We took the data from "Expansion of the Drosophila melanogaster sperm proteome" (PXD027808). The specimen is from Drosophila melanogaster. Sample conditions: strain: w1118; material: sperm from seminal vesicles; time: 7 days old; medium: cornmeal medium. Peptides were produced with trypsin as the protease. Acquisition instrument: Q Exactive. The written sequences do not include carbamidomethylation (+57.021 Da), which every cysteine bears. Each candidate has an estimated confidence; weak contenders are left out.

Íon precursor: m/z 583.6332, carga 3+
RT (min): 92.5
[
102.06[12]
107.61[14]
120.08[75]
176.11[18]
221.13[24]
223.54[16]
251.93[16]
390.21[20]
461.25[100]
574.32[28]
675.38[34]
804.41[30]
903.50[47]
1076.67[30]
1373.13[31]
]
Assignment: FTFYSSIVETLANTR
Reliability: probable, 90%
Elemental formula: C80H121N19O25
Mass error: -0.2 ppm
Backbone bonds with an ion: 6 of 14
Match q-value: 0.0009
Organism: Drosophila melanogaster
Measured neutral mass: 1747.878 Da
Explained peaks: 102.06 imm E | 120.08 imm F | 221.13 a2 | 390.21 y3 | 461.25 y4 | 574.32 y5 | 675.38 y6 | 804.41 y7 | 903.50 y8